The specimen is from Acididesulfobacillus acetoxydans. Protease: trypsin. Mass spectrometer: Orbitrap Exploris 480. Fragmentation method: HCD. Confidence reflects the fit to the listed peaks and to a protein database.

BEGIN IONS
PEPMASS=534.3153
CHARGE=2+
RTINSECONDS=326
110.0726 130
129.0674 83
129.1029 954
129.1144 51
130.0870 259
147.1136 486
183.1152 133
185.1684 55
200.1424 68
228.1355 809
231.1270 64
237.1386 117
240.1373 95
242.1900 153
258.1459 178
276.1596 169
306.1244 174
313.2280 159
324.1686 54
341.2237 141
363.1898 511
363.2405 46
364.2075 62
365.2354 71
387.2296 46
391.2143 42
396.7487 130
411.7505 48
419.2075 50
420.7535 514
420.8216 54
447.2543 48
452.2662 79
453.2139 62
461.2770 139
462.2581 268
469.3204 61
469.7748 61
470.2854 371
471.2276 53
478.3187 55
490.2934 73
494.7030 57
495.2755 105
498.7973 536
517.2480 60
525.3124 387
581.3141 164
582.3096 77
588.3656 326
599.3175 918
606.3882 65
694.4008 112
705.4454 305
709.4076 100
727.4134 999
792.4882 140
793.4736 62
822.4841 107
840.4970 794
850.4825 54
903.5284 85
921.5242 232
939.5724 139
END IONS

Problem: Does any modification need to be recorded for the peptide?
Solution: No, nothing to report.

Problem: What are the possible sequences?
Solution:
1) AGVLKHVSEK	99%

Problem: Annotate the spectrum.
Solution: y6 727.4134, y1-H2O 129.1029, y5 599.3175, b3 228.1355, y7 840.4970, y9²⁺ 498.7973, y7²⁺ 420.7535, y3 363.1898, y1 147.1136, p-H2O²⁺ 525.3124, y8²⁺ 470.2854, b6-H2O 588.3656, b7 705.4454, y4 462.2581, y1-NH3 130.0870, b9 921.5242, y2-H2O 258.1459, y2 276.1596, y5-H2O 581.3141, a4 313.2280, LK internal 242.1900, b4 341.2237, b8 792.4882, y8-H2O²⁺ 461.2770, y8 939.5724, H immonium 110.0726, b8²⁺ 396.7487, y7-H2O 822.4841, y6-H2O 709.4076, b2 129.0674, b9-H2O²⁺ 452.2662, y9-NH3²⁺ 490.2934, a3 200.1424, y6²⁺ 364.2075, HVSE internal 453.2139, b5 469.3204, VLKH internal 478.3187, HVS internal 324.1686, y7-H2O²⁺ 411.7505

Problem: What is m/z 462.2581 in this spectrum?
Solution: m/z 462.2581 is identified as y4, representing the last 4 residues (VSEK), charge 1+.

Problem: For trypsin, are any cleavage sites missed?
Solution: Missed cleavage count: 1; located after K5.